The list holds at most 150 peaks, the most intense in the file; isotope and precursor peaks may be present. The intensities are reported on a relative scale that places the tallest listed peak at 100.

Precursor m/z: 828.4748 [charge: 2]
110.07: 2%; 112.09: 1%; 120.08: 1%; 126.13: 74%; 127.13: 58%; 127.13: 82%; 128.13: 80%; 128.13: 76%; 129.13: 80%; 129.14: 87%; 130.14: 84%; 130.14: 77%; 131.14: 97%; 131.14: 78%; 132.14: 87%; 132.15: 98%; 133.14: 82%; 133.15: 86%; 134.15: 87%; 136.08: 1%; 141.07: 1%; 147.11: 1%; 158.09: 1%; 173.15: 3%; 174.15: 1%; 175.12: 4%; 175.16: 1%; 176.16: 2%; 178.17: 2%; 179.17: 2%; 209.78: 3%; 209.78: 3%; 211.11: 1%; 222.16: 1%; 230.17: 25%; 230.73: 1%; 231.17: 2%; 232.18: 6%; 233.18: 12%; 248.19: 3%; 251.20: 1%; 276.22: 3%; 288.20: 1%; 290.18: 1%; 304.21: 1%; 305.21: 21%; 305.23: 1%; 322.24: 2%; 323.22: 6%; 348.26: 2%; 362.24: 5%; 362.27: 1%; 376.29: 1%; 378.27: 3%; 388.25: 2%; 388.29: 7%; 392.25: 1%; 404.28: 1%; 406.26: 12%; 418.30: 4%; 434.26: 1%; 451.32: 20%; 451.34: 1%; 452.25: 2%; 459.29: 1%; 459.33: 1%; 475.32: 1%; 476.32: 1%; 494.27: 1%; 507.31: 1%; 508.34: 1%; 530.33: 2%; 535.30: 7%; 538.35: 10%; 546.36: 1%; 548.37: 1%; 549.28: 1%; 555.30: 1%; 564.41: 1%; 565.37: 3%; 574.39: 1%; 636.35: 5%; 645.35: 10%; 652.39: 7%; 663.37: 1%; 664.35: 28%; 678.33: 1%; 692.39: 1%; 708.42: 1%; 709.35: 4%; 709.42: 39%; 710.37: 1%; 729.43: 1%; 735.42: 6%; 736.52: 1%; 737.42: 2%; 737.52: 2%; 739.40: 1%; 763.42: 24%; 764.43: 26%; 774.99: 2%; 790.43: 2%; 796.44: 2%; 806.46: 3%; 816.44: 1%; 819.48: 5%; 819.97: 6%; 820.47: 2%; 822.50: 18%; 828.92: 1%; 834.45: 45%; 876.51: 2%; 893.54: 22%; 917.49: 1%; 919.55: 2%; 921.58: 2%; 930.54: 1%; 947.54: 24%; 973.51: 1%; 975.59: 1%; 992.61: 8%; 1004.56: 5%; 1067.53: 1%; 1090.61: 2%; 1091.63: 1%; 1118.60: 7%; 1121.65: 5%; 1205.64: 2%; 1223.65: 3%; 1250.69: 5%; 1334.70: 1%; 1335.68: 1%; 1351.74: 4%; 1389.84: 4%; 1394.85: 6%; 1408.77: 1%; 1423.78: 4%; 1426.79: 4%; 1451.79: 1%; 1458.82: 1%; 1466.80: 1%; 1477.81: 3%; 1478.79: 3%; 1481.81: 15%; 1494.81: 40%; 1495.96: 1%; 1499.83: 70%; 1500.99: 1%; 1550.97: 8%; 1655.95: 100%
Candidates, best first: {"(+304.21)-TEEVAIGNSK(+304.21)": "99%"}
Mods: a TMTpro tag on the N-terminus and a TMTpro tag on K10
Calculated mass: 1654.9387 Da
Error: -2.2 ppm
Explained intensity: 82%
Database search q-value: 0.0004
Source protein: A-kinase anchoring protein 7 isoform X1 (AKAP7, A0A9F3W2W7)
Position in protein: 580-589
Precursor neutral mass: 1654.935 Da
Residues whose order the peaks leave open: none
Fragment annotation: 451.32 (y1), 538.35 (y2), 652.39 (y3), 709.42 (y4), 822.50 (y5), 893.54 (y6), 992.61 (y7), 1121.65 (y8), 1250.69 (y9), 406.26 (b1), 535.30 (b2), 664.35 (b3), 763.42 (b4), 834.45 (b5), 947.54 (b6), 1004.56 (b7), 1118.60 (b8), 1205.64 (b9), 692.39 (y4-17), 876.51 (y6-17), 816.44 (b5-18), 378.27 (a1), 507.31 (a2), 636.35 (a3), 735.42 (a4), 806.46 (a5), 919.55 (a6), 1090.61 (a8), 819.48 (precursor-18^2), 1655.95 (precursor), 305.21 (intact tag), 126.13 (tag reporter), 127.13 (tag reporter), 127.13 (tag reporter), 128.13 (tag reporter), 128.13 (tag reporter), 129.13 (tag reporter), 129.14 (tag reporter), 130.14 (tag reporter), 130.14 (tag reporter), 131.14 (tag reporter), 131.14 (tag reporter), 132.14 (tag reporter), 132.15 (tag reporter), 133.14 (tag reporter), 133.15 (tag reporter), 134.15 (tag reporter), 819.97 (precursor-18^2 isotope)

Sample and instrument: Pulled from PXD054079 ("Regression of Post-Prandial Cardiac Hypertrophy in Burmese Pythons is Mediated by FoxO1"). Biological source: Python bivittatus. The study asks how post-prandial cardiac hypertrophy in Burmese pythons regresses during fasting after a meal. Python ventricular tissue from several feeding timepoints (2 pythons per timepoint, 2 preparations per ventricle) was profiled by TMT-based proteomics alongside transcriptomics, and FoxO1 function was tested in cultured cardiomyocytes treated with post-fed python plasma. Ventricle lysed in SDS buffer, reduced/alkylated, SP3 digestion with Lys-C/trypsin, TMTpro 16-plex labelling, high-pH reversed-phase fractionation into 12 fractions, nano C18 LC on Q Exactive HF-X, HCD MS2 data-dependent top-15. Sample details: material: heart ventricle tissue; mixed: pooled feeding timepoints (TMT multiplex). The digestion used trypsin. Analysis was carried out on Q Exactive HF-X. These are deconvoluted peaks, so an ion of higher charge, the precursor included, can appear at its 1+ m/z.